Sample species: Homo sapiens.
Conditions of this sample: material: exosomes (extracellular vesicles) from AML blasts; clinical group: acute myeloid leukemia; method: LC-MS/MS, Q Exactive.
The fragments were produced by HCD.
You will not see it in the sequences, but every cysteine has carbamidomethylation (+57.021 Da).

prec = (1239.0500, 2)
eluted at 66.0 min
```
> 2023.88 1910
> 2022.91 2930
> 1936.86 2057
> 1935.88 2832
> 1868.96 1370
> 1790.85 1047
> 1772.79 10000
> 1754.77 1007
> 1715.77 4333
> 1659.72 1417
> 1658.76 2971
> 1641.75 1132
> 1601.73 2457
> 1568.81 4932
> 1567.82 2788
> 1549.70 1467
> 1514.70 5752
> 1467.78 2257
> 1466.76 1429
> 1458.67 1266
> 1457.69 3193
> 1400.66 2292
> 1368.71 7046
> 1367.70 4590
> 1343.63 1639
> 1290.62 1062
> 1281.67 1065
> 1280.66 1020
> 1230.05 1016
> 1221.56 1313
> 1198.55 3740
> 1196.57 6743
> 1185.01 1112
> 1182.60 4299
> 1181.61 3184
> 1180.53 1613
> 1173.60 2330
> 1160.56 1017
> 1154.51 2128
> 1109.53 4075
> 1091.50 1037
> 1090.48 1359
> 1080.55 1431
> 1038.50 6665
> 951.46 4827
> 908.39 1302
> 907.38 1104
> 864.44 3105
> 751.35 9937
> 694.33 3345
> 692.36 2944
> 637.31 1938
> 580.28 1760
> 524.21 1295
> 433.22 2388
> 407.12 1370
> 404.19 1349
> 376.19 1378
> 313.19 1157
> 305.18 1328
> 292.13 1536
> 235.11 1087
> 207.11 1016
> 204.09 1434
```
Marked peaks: a2+ = 207.11, b2+ = 235.11, b3+ = 292.13, y4+ = 376.19, y5+ = 433.22, b5-H2O+ = 524.21, y6+ = 580.28, y7+ = 637.31, y8+ = 694.33, y9+ = 751.35, y10+ = 864.44, y11+ = 951.46, y12+ = 1038.50, y13+ = 1109.53, y14+ = 1196.57, p-H2O++ = 1230.05, y15+ = 1343.63, y16+ = 1400.66, y18+ = 1514.70, y19+ = 1601.73, y20+ = 1658.76, y21+ = 1715.77, y22-H2O+ = 1754.77, y22+ = 1772.79, y24+ = 2022.91
Best match: SFGYSYGGGSGGGFSASSLGGGFGGGSR (0.99)
Modifications: none | Formula: C107H149N31O38 | Monoisotopic mass: 2476.0680 Da | Precursor mass error: +7.0 ppm | Protein: Keratin, type I cytoskeletal 9 (KRT9, P35527) | Location: 68-95 | Protein's organism: Homo sapiens | Order not fixed by the main ion series: S1-F2, S5-Y6, G25-R28
Looks chimeric with: M(+15.99)SGDLSSNVTVSVTSSTISSNVASK, 2+, precursor 1237.61. Ions: y3+ = 305.18, b4+ = 407.12, y7+ = 692.36, b9+ = 907.38, y11+ = 1080.55, y12+ = 1181.61, y13+ = 1280.66, y14+ = 1367.70, y16+ = 1567.82